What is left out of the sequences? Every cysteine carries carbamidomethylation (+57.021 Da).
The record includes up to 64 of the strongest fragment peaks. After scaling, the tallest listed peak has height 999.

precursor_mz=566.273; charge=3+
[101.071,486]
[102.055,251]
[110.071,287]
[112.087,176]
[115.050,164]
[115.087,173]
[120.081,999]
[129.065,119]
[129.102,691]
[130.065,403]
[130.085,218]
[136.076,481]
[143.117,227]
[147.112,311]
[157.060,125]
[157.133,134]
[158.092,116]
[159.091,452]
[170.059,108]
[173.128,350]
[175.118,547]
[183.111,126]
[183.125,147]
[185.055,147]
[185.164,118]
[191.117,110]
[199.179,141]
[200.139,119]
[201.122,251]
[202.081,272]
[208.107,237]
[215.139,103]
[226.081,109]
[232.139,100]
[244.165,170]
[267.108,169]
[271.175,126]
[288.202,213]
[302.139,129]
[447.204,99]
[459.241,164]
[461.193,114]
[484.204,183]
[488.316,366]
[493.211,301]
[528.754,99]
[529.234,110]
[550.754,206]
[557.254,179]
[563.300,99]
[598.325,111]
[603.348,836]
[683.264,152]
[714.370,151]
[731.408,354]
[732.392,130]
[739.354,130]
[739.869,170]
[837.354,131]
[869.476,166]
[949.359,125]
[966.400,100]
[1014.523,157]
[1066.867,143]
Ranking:
  SNQEHSPWQDSILR	0.99
Modifications: none | Elemental formula: C72H109N23O25 | Theoretical neutral mass: 1695.7965 Da | Share of listed intensity explained: 40% | Bonds covered: 8 of 13 | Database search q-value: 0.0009 | Measured neutral mass: 1695.797 Da | Order not shown by the fragments: S1-N2, Q3-S6, S11-I12
Fragment annotation:
  101.071 imm. Q
  102.055 imm. E
  110.071 imm. H
  112.087 imm. R-NH3
  158.092 y1-NH3
  159.091 imm. W
  175.118 y1
  185.055 b2-NH3
  202.081 b2
  271.175 y2-NH3
  288.202 y2
  302.139 a3
  459.241 y7^2
  488.316 y4
  603.348 y5
  683.264 b6
  714.370 y6-NH3
  731.408 y6
  739.354 y12-H2O^2
  949.359 b8-NH3
  966.400 b8
  1014.523 y8

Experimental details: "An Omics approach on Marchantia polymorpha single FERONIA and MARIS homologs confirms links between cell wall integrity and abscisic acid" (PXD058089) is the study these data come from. The sample originates from Marchantia polymorpha. Experimental condition: run type: fraction series; material: thallus with rhizoids; pooled conditions: Tak-1, Tak-2, Mpfer-1, Mpmri-1; extract: strong cation exchange fractionation; fraction: SCX fraction 8. The digest was prepared with trypsin. These are HCD spectra acquired on Q Exactive Plus.